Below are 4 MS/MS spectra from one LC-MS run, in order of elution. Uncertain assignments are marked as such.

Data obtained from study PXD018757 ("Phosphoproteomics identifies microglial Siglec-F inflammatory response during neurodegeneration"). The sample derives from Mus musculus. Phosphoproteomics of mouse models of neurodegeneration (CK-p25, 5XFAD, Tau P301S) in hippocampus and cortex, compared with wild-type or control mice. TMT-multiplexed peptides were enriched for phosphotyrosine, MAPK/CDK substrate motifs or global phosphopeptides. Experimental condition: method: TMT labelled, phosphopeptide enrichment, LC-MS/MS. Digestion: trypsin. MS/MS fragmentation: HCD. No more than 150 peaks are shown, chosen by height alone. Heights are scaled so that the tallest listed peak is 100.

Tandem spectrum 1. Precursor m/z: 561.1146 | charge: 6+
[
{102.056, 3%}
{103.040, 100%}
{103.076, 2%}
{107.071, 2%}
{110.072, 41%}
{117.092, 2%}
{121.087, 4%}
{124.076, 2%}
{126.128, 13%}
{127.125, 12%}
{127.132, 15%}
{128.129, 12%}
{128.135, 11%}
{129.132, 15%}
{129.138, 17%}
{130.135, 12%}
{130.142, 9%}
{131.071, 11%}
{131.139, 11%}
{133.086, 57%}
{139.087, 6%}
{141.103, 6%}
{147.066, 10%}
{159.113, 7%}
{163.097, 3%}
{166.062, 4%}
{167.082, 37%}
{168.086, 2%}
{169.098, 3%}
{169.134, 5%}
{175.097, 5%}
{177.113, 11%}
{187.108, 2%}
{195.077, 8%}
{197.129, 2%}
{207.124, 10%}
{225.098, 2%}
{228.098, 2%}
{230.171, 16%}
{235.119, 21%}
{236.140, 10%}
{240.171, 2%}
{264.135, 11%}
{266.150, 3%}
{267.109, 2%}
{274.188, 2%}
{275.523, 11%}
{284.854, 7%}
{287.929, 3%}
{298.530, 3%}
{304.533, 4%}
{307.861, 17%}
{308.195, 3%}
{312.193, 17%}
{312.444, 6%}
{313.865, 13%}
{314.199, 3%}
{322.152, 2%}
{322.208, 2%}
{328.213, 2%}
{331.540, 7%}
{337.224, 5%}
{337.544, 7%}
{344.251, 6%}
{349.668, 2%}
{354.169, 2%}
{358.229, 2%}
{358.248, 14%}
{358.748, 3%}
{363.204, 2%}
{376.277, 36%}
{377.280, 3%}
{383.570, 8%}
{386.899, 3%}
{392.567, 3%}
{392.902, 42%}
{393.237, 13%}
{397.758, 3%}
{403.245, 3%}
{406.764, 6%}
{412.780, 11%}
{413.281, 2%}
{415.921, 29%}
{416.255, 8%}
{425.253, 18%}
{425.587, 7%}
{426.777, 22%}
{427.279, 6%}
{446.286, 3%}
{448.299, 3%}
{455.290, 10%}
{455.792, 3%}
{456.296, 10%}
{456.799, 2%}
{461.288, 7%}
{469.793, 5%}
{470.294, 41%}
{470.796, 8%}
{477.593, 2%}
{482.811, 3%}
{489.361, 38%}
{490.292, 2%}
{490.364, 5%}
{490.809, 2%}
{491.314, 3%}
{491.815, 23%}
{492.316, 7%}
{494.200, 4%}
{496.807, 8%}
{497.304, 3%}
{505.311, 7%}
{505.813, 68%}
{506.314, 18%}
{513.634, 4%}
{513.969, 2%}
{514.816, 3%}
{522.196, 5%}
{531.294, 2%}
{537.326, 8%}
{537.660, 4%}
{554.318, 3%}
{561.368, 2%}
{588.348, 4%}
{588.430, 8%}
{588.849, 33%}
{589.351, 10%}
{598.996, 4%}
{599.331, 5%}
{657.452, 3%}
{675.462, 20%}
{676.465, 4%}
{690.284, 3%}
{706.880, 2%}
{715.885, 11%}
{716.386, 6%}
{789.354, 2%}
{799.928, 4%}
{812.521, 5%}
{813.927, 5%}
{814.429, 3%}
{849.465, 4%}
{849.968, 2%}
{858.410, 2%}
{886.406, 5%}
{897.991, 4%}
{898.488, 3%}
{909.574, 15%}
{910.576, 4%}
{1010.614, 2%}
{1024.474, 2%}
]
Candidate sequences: {"(tmt)-QK(tmt)HSAPS(ph)PPVS(ph)VGS(ph)EEHPHSVLK(tmt)": "95%"}
Marked peaks:
| m/z | ion |
|---|---|
| 102.056 | E immonium |
| 110.072 | H immonium |
| 126.128 | reporter ion |
| 127.125 | reporter ion |
| 127.132 | reporter ion |
| 128.129 | reporter ion |
| 128.135 | reporter ion |
| 129.132 | reporter ion |
| 129.138 | reporter ion |
| 130.135 | reporter ion |
| 130.142 | reporter ion |
| 131.139 | reporter ion |
| 230.171 | cleaved tag |
| 284.854 | b3(3+) |
| 313.865 | b4(3+) |
| 314.199 | b4(3+)+i |
| 322.152 | int. PHS |
| 337.544 | b5(3+) |
| 358.229 | b1 |
| 358.248 | b2(2+) |
| 358.748 | b2(2+)+i |
| 376.277 | y1 |
| 377.280 | y1+i |
| 392.567 | y8(3+) |
| 397.758 | y5-H2O(2+) |
| 406.764 | y5(2+) |
| 426.777 | b3(2+) |
| 427.279 | b3(2+)+i |
| 446.286 | y6-H2O(2+) |
| 455.290 | y6(2+) |
| 455.792 | y6(2+)+i |
| 461.288 | b4-H2O(2+) |
| 470.294 | b4(2+) |
| 470.796 | b4(2+)+i |
| 489.361 | y2 |
| 490.364 | y2+i |
| 496.807 | b5-H2O(2+) |
| 497.304 | b5-H2O(2+)+i |
| 505.813 | b5(2+) |
| 506.314 | b5(2+)+i |
| 514.816 | y7-H2O(2+) |
| 588.348 | y8(2+) |
| 588.430 | y3 |
| 588.849 | b7-H3PO4(2+) |
| 589.351 | b7-H3PO4(2+)+i |
| 657.452 | y4-H2O |
| 675.462 | y4 |
| 676.465 | y4+i |
| 715.885 | y11-H3PO4(2+) |
| 716.386 | y11-H3PO4(2+)+i |
| 812.521 | y5 |
| 909.574 | y6 |
| 910.576 | y6+i |
| 1010.614 | b5 |

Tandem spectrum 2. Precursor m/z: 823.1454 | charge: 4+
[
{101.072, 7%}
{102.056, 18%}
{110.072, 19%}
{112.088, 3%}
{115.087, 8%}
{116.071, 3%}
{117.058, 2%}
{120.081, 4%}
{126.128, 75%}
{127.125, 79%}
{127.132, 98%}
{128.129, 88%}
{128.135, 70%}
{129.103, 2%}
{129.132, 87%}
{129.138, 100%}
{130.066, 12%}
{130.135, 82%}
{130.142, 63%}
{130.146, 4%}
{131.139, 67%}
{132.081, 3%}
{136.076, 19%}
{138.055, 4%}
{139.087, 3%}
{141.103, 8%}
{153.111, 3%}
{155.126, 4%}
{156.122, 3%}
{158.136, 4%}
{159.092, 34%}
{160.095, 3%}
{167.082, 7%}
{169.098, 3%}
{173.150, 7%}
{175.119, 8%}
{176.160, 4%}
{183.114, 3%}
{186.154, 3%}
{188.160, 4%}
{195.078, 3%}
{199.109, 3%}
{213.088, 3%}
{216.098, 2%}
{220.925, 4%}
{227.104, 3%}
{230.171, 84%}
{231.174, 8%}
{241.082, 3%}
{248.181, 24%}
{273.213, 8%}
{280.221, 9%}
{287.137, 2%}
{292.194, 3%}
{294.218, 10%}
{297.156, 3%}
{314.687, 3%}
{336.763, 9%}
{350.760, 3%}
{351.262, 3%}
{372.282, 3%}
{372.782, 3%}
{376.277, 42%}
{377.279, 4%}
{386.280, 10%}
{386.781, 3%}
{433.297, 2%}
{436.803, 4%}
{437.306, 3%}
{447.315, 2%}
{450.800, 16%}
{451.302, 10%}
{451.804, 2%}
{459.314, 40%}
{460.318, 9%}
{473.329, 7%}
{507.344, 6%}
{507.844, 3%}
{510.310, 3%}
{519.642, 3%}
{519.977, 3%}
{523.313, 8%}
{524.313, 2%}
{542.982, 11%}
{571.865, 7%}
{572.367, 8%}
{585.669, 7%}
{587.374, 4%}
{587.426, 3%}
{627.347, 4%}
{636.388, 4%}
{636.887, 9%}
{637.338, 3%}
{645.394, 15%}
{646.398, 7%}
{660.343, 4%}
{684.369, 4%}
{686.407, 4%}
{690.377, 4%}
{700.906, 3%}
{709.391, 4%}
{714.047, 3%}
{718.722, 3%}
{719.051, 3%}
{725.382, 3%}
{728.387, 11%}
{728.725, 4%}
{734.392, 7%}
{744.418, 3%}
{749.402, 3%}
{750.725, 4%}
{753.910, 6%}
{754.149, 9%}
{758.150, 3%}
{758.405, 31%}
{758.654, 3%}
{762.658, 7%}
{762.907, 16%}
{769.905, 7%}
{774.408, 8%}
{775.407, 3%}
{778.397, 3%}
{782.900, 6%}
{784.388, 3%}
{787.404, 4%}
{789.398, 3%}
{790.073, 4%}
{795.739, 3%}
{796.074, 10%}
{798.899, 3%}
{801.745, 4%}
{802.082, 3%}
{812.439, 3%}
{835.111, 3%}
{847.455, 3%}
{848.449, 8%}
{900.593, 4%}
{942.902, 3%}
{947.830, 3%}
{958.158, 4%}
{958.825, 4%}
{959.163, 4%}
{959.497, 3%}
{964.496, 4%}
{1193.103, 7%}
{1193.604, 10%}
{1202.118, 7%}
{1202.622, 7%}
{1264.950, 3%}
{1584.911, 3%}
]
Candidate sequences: {"(tmt)-K(tmt)IAELEEERSQGSTS(ph)NS(ph)DWM(ox)K(tmt) via the M+1 peak": "15%", "(tmt)-K(tmt)IAELEEERSQGS(ph)TSNS(ph)DWM(ox)K(tmt) via the M+1 peak": "15%", "(tmt)-K(tmt)IAELEEERSQGST(ph)SNS(ph)DWM(ox)K(tmt) via the M+1 peak": "10%", "(tmt)-K(tmt)IAELEEERS(ph)QGSTSNS(ph)DWM(ox)K(tmt) via the M+1 peak": "10%", "something else": "50%"}
Positional isomers that this scan does not fully resolve.
Marked peaks for the leading candidate:
| m/z | ion |
|---|---|
| 101.072 | Q immonium |
| 102.056 | E immonium |
| 112.088 | R-NH3 immonium |
| 126.128 | reporter ion |
| 127.125 | reporter ion |
| 127.132 | reporter ion |
| 128.129 | reporter ion |
| 128.135 | reporter ion |
| 129.132 | reporter ion |
| 129.138 | reporter ion |
| 130.135 | reporter ion |
| 130.142 | reporter ion |
| 130.146 | reporter ion |
| 131.139 | reporter ion |
| 159.092 | W immonium |
| 160.095 | W immonium+i |
| 230.171 | cleaved tag |
| 231.174 | cleaved tag+i |
| 294.218 | b1(2+) |
| 350.760 | b2(2+) |
| 351.262 | b2(2+)+i |
| 376.277 | y1 |
| 377.279 | y1+i |
| 386.280 | b3(2+) |
| 386.781 | b3(2+)+i |
| 450.800 | b4(2+) |
| 451.302 | b4(2+)+i |
| 451.804 | b4(2+)+2i |
| 459.314 | y2-CH4SO |
| 460.318 | y2-CH4SO+i |
| 507.344 | b5(2+) |
| 507.844 | b5(2+)+i |
| 519.642 | b9(3+) |
| 519.977 | b9(3+)+i |
| 523.313 | y2 |
| 524.313 | y2+i |
| 571.865 | b6(2+) |
| 572.367 | b6(2+)+i |
| 587.426 | b1 |
| 636.388 | b7(2+) |
| 636.887 | b7(2+)+i |
| 645.394 | y3-CH4SO |
| 646.398 | y3-CH4SO+i |
| 700.906 | b8(2+) |
| 709.391 | y3 |
| 900.593 | b4 |

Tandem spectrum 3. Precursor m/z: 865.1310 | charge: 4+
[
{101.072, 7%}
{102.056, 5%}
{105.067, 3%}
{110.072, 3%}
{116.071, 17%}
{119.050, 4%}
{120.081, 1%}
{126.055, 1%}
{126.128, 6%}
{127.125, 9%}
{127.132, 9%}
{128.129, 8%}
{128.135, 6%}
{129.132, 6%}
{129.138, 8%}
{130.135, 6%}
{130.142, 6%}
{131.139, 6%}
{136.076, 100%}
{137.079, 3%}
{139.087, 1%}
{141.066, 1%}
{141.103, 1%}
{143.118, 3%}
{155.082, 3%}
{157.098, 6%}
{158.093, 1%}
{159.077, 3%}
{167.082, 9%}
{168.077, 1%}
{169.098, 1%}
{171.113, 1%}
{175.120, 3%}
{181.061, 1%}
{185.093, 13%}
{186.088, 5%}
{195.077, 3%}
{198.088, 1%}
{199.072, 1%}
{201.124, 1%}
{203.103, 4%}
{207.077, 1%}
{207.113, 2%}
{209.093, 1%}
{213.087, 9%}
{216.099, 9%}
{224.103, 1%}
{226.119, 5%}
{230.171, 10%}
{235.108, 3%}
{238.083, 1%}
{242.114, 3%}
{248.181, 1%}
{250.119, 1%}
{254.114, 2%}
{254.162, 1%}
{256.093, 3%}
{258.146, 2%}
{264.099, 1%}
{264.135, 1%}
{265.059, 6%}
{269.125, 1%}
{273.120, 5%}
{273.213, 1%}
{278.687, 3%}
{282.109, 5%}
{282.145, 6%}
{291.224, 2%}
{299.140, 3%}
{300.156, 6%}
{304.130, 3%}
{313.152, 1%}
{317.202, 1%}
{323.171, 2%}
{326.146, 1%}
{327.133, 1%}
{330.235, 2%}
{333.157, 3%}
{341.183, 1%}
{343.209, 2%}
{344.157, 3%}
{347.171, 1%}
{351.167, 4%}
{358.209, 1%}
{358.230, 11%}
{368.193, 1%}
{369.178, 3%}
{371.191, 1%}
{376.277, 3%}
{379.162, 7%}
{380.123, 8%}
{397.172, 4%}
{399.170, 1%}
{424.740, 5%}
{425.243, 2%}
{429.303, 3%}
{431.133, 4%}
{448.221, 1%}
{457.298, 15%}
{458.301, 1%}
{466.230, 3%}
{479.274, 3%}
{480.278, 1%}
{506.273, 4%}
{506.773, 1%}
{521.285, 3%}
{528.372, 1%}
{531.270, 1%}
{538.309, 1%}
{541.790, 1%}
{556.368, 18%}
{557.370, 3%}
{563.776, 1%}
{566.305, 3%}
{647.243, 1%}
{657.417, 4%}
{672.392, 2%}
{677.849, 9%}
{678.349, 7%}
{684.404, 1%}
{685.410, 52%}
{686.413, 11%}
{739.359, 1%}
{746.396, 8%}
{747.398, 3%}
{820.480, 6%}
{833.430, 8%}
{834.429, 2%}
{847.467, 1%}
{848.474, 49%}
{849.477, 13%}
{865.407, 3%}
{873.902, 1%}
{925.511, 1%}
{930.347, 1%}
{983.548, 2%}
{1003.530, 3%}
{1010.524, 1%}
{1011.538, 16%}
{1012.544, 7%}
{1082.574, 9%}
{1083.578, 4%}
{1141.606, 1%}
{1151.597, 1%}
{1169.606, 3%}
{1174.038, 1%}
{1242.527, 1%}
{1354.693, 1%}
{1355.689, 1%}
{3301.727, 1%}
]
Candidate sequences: {"(tmt)-QVVEYYASQGIS(ph)PGAPRPSTPAM(ox)T(ph)PSPS(ph)P": "20%", "(tmt)-QVVEYYASQGISPGAPRPST(ph)PAM(ox)T(ph)PSPS(ph)P": "15%", "(tmt)-QVVEYYASQGIS(ph)PGAPRPST(ph)PAM(ox)T(ph)PSPSP": "15%", "(tmt)-QVVEYYASQGIS(ph)PGAPRPST(ph)PAM(ox)TPSPS(ph)P": "10%", "something else": "40%"}
Positional isomers that this scan does not fully resolve.
Marked peaks for the leading candidate:
| m/z | ion |
|---|---|
| 101.072 | Q immonium |
| 102.056 | E immonium |
| 116.071 | y1 |
| 126.128 | reporter ion |
| 127.125 | reporter ion |
| 127.132 | reporter ion |
| 128.129 | reporter ion |
| 128.135 | reporter ion |
| 129.132 | reporter ion |
| 129.138 | reporter ion |
| 130.135 | reporter ion |
| 130.142 | reporter ion |
| 131.139 | reporter ion |
| 136.076 | Y immonium |
| 137.079 | Y immonium+i |
| 141.066 | int. AS-H2O |
| 141.103 | int. AP-CO |
| 143.118 | int. GI-CO |
| 155.082 | int. PG |
| 158.093 | int. QG-CO |
| 159.077 | int. AS |
| 169.098 | int. AP |
| 171.113 | int. GI |
| 185.093 | y2-H3PO4 |
| 186.088 | int. QG |
| 198.088 | int. SQ-H2O |
| 207.113 | int. YA-CO |
| 216.099 | int. SQ |
| 226.119 | int. PGA |
| 230.171 | cleaved tag |
| 235.108 | int. YA |
| 254.162 | int. PR |
| 265.059 | y2-H2O |
| 273.120 | int. SQG |
| 282.145 | y3-H3PO4 |
| 299.140 | int. YY-CO |
| 323.171 | int. PGAP |
| 327.133 | int. YY |
| 330.235 | a1 |
| 344.157 | int. ASQG |
| 358.230 | b1 |
| 369.178 | y4-H3PO4 |
| 380.123 | y3 |
| 429.303 | a2 |
| 457.298 | b2 |
| 458.301 | b2+i |
| 466.230 | y5-H3PO4 |
| 479.274 | int. PGAPR |
| 480.278 | int. PGAPR+i |
| 528.372 | a3 |
| 556.368 | b3 |
| 557.370 | b3+i |
| 647.243 | y6-H3PO4 |
| 657.417 | a4 |
| 685.410 | b4 |
| 686.413 | b4+i |
| 820.480 | a5 |
| 848.474 | b5 |
| 849.477 | b5+i |
| 983.548 | a6 |
| 1011.538 | b6 |
| 1012.544 | b6+i |
| 1082.574 | b7 |
| 1083.578 | b7+i |
| 1141.606 | a8 |
| 1151.597 | b8-H2O |
| 1169.606 | b8 |
| 1354.693 | b10 |
| 1355.689 | b10+i |

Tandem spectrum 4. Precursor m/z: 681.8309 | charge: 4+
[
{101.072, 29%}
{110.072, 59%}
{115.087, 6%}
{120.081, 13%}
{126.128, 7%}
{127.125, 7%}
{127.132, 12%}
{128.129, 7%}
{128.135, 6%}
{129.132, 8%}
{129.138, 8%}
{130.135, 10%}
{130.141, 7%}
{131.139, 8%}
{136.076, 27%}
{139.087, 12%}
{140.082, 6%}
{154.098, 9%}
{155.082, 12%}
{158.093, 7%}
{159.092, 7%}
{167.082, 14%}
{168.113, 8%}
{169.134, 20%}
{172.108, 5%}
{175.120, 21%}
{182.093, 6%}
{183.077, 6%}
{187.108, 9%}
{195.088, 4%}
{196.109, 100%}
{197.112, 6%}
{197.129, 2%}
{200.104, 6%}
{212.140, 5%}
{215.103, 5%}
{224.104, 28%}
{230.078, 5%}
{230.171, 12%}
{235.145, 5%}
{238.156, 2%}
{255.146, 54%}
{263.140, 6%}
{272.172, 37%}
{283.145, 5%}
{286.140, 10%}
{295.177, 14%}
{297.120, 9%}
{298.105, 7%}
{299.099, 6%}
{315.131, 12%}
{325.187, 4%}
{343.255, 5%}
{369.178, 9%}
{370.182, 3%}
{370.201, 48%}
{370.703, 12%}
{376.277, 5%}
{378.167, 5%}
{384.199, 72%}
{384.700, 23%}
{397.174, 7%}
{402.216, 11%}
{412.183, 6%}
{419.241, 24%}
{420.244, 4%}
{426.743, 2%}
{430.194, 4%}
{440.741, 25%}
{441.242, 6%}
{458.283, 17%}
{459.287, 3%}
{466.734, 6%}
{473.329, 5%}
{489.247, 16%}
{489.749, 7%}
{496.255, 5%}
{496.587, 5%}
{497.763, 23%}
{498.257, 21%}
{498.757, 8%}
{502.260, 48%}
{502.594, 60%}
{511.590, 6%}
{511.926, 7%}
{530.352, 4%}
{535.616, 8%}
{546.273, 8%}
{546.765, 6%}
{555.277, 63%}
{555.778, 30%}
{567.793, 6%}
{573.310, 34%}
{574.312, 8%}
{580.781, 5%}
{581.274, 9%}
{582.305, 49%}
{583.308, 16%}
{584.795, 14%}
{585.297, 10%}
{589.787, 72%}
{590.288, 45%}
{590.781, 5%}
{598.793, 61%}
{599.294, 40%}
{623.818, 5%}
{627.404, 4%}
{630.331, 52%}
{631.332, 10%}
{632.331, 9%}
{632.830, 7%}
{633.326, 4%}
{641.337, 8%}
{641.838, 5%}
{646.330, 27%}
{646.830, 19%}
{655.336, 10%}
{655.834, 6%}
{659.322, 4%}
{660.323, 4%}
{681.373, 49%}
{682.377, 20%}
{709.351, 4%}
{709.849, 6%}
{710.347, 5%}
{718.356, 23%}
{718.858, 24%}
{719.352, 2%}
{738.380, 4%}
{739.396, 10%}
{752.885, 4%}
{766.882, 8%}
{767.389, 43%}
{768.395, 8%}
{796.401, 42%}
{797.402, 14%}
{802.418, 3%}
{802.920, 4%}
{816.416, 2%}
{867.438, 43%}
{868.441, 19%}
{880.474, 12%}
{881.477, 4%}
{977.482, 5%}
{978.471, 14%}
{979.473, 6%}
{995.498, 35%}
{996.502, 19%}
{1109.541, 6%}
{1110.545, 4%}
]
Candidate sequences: {"(tmt)-LDDGHLNN(deam)S(ph)LGSPVQADVYFPR": "85%", "something else": "15%"}
Marked peaks:
| m/z | ion |
|---|---|
| 101.072 | Q immonium |
| 110.072 | H immonium |
| 120.081 | F immonium |
| 126.128 | reporter ion |
| 127.125 | reporter ion |
| 127.132 | reporter ion |
| 128.129 | reporter ion |
| 128.135 | reporter ion |
| 129.132 | reporter ion |
| 129.138 | reporter ion |
| 130.135 | reporter ion |
| 130.141 | reporter ion |
| 131.139 | reporter ion |
| 136.076 | Y immonium |
| 158.093 | y1-NH3 |
| 169.134 | int. PV-CO |
| 172.108 | int. QA-CO |
| 175.120 | y1 |
| 187.108 | int. DV-CO |
| 195.088 | int. GH |
| 197.129 | int. PV |
| 200.104 | int. QA |
| 215.103 | int. DV |
| 230.078 | int. NN(deam) |
| 230.171 | cleaved tag |
| 235.145 | int. VY-CO |
| 255.146 | y2-NH3 |
| 263.140 | int. VY |
| 272.172 | y2 |
| 283.145 | y4-NH3(2+) |
| 286.140 | int. ADV |
| 315.131 | int. QAD |
| 325.187 | int. PVQ |
| 343.255 | b1 |
| 378.167 | int. DVY |
| 384.199 | b5(2+) |
| 384.700 | b5(2+)+i |
| 402.216 | y3-NH3 |
| 419.241 | y3 |
| 420.244 | y3+i |
| 440.741 | b6(2+) |
| 441.242 | b6(2+)+i |
| 458.283 | b2 |
| 459.287 | b2+i |
| 489.247 | b7-NH3(2+) |
| 489.749 | b7-NH3(2+)+i |
| 497.763 | b7(2+) |
| 498.257 | y8(2+) |
| 498.757 | y8(2+)+i |
| 546.273 | b8-H2O(2+) |
| 546.765 | b8-NH3(2+) |
| 555.277 | b8(2+) |
| 555.778 | b8(2+)+i |
| 573.310 | b3 |
| 574.312 | b3+i |
| 582.305 | y4 |
| 583.308 | y4+i |
| 589.787 | b9-H3PO4(2+) |
| 590.288 | b9-H3PO4(2+)+i |
| 630.331 | b4 |
| 631.332 | b4+i |
| 646.330 | b10-H3PO4(2+) |
| 646.830 | b10-H3PO4(2+)+i |
| 718.356 | b12-H3PO4(2+) |
| 718.858 | b12-H3PO4(2+)+i |
| 739.396 | a5 |
| 766.882 | b13-H3PO4(2+) |
| 767.389 | b5 |
| 768.395 | b5+i |
| 796.401 | y6 |
| 797.402 | y6+i |
| 816.416 | b14-H3PO4(2+) |
| 867.438 | y7 |
| 868.441 | y7+i |
| 880.474 | b6 |
| 881.477 | b6+i |
| 978.471 | y8-NH3 |
| 979.473 | y8-NH3+i |
| 995.498 | y8 |
| 996.502 | y8+i |
| 1109.541 | b8 |
| 1110.545 | b8+i |